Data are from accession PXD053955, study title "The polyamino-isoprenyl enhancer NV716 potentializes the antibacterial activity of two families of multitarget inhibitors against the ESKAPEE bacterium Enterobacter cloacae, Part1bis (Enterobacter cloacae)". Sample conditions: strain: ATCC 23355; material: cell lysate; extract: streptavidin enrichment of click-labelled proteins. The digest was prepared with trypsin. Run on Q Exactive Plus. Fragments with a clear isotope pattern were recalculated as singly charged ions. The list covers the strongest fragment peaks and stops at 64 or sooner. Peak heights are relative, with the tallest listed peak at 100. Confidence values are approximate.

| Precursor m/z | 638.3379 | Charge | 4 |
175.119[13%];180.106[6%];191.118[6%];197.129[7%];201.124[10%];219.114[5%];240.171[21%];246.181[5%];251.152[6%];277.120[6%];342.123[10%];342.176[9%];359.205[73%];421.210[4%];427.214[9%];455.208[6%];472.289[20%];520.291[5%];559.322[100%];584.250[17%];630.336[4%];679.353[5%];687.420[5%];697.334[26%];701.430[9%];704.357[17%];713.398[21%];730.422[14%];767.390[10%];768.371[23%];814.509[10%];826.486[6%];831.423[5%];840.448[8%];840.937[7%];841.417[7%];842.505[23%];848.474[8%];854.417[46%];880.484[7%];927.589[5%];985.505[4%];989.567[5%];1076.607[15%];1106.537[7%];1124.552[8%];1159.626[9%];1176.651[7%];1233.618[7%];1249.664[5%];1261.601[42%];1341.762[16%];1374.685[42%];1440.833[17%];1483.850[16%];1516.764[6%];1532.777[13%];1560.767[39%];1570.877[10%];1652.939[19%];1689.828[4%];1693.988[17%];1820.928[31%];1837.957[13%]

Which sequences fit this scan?
M[Oxidation]GHIELASPTAHIWFLK[Carbamyl]SLPSR, 90%

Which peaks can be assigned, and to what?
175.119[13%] y1;180.106[6%] y3++;191.118[6%] ?;197.129[7%] ?;201.124[10%] int(SL);219.114[5%] ?;240.171[21%] ?;246.181[5%] ?;251.152[6%] int(HI);277.120[6%] ?;342.123[10%] b3;342.176[9%] y3-NH3;359.205[73%] y3;421.210[4%] b12+++;427.214[9%] a4;455.208[6%] b4;472.289[20%] y4;520.291[5%] int(PTAHI);559.322[100%] y5;584.250[17%] b5;630.336[4%] ?;679.353[5%] ?;687.420[5%] ?;697.334[26%] b6;701.430[9%] ?;704.357[17%] ?;713.398[21%] y6-NH3;730.422[14%] y6;767.390[10%] ?;768.371[23%] b7;814.509[10%] ?;826.486[6%] y7-NH3;831.423[5%] ?;840.448[8%] ?;840.937[7%] ?;841.417[7%] ?;842.505[23%] ?;848.474[8%] y14++;854.417[46%] b15++;880.484[7%] ?;927.589[5%] ?;985.505[4%] ?;989.567[5%] ?;1076.607[15%] ?;1106.537[7%] b11-H2O;1124.552[8%] b11;1159.626[9%] y9-NH3;1176.651[7%] y9;1233.618[7%] ?;1249.664[5%] ?;1261.601[42%] b12;1341.762[16%] ?;1374.685[42%] b13;1440.833[17%] ?;1483.850[16%] ?;1516.764[6%] ?;1532.777[13%] a14;1560.767[39%] b14;1570.877[10%] ?;1652.939[19%] ?;1689.828[4%] b15-H2O;1693.988[17%] ?;1820.928[31%] b16;1837.957[13%] ?

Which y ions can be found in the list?
y1, y3, y4, y5, y6, y9 and y14.

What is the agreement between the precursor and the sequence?
From the calculated m/z, 638.3376, an error of +0.5 ppm follows.